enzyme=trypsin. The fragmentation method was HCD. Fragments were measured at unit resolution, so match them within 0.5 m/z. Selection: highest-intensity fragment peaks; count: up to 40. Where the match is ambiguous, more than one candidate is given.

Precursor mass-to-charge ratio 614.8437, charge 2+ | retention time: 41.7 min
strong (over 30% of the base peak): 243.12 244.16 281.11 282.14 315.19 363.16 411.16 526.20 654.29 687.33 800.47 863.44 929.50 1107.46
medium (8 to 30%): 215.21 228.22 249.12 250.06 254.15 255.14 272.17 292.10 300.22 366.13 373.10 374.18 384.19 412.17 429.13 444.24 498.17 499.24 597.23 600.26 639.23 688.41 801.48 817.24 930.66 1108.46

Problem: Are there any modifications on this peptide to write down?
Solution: No modification to report.

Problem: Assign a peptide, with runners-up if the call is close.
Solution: EGLEISTALAPK
Confidence in the match: 0.99

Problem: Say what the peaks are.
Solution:
y2	244.16
a3	272.17
b3	300.22
y3	315.19
b4-H2O	411.16
b4-H2O iso1	412.17
b4	429.13
y6	600.26
y7	687.33
y7 iso1	688.41
y8	800.47
y8 iso1	801.48
y9	929.50
y9 iso1	930.66

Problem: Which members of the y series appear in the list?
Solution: y2, y3, y6, y7, y8 and y9.

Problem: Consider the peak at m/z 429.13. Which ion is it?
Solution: m/z 429.13 is due to b4, that is, the first 4 residues (EGLE), charge 1+.

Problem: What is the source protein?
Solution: Cortical fragment-lytic enzyme (sleL, P37531), residues 241 to 252; it is shared, with other genes numbering 1.